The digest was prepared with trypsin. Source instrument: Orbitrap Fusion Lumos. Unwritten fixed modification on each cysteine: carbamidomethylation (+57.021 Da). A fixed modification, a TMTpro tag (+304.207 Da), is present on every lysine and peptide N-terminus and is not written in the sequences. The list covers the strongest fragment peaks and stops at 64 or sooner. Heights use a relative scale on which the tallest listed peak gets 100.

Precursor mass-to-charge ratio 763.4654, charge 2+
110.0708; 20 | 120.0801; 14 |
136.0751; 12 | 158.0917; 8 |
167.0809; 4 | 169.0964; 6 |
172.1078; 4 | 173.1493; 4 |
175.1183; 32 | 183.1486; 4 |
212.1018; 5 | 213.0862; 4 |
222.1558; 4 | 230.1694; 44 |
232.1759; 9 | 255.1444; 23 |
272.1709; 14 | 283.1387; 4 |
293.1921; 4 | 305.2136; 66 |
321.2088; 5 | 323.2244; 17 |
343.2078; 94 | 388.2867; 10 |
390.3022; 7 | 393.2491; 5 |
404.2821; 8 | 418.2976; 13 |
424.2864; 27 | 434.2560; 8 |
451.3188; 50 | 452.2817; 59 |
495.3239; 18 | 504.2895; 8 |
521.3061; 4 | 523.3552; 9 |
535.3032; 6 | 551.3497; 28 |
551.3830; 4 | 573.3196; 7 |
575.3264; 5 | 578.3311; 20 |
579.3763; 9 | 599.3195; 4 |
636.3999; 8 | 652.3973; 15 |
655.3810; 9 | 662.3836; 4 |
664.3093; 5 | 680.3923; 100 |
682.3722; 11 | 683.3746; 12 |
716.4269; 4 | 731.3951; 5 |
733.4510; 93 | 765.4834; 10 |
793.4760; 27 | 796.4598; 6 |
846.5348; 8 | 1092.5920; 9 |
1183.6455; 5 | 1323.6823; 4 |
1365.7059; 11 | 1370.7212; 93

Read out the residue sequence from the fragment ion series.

The uncharged mass of the precursor at m/z 763.4654 (2+) is 1524.916 Da.

y ions read from the C-terminal end; the starting point is water plus a proton (19.018):
y1 451.3188: +432.3010 = K(+304.21)
y2 579.3763: +128.0575 = Q
y3 636.3999: +57.0236 = G
y4 733.4510: +97.0511 = P
y5 846.5348: +113.0838 = L/I
The last y ion falls 679.39 short of MH+, which corresponds to a gap of unknown composition

For the b series, read from the N-terminus and start from a proton (1.007):
b1 452.2817: +451.2744 = F with the terminal +304.21
b2 551.3497: +99.0680 = V
b3 680.3923: +129.0426 = E
b4 793.4760: +113.0837 = L/I

The matched peptide reads FVEIPGQK and has a calculated mass of 1524.916 Da. Telling L from I takes more than these masses.

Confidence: secure
Matched peaks: {"imm. F": 120.0801, "int(PGQ)": 283.1387, "cleaved tag": 305.2136, "a1": 424.2864, "y1": 451.3188, "b1": 452.2817, "a2": 523.3552, "b2": 551.3497, "y2": 579.3763, "y3": 636.3999, "a3": 652.3973, "b3-H2O": 662.3836, "b3": 680.3923, "y4-NH3": 716.4269, "y4": 733.4510, "a4": 765.4834, "b4": 793.4760, "y5": 846.5348}